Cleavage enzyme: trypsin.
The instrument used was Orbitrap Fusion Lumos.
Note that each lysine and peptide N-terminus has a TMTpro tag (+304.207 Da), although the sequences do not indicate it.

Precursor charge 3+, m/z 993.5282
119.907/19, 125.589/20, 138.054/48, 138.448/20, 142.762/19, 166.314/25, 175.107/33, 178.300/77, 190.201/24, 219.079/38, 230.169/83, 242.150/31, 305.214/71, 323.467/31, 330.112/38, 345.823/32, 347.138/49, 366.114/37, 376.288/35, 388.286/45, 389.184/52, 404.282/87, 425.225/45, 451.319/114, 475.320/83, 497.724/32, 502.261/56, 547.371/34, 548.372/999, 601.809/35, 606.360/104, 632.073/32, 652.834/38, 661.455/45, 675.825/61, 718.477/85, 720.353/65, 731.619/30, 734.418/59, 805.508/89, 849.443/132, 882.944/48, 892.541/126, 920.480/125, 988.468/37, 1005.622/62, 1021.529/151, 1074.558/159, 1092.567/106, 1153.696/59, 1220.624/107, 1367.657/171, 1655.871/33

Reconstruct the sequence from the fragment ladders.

Precursor m/z 993.5282 at 3+ works out to 2977.563 Da neutral mass.

Here is the y series, read from the C-terminus and starting from water plus a proton (19.018):
y1 451.319: +432.301 = K(+304.21)
y2 548.372: +97.053 = P
y3 661.455: +113.083 = L/I
y4 718.477: +57.022 = G
y5 805.508: +87.031 = S
y6 892.541: +87.033 = S
y7 1005.622: +113.081 = L/I
Subtracting the last y ion from MH+: 1972.95 = a stretch of undetermined residues

b ions in order from the N-terminus, measured from a proton (1.007):
b1 404.282: +403.275 = V with the terminal +304.21
b2 475.320: +71.038 = A
b3 606.360: +131.040 = M
b4 734.418: +128.058 = Q
b5 849.443: +115.025 = D
b6 920.480: +71.037 = A
b7 1021.529: +101.049 = T
b8 1092.567: +71.038 = A
b9 1220.624: +128.057 = Q
b10 1367.657: +147.033 = M(+15.99)

Between the cleavages of b 1367.657 and y 1005.622, by the precursor mass: 606.30 = a stretch of undetermined residues

Result: VAMQDATAQM(ox)[606.30 Da]LSSGLPK, incomplete where a mass is shown. L stands for leucine or isoleucine, which have the same mass.

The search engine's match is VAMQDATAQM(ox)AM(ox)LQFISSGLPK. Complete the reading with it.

AM(ox)LQF accounts for the 606.30 gap (calc. 606.284).
Peptide mass: 2977.557 Da (calculated).

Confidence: very high
Marked peaks: 548.37: y2+, 1367.66: b10+, 1074.56: b8-H2O+, 1021.53: b7+, 849.44: b5+, 892.54: y6+, 920.48: b6+, 451.32: y1+, 1220.62: b9+, 1092.57: b8+, 606.36: b3+, 805.51: y5+, 404.28: b1+, 718.48: y4+, 475.32: b2+, 305.21: whole tag, 1005.62: y7+, 734.42: b4+, 389.18: int. M(ox)LQ, 347.14: int. AQM(ox), 661.46: y3+, 219.08: int. M(ox)A, 366.11: int. M(ox)AM(ox), 376.29: a1+, 242.15: int. LQ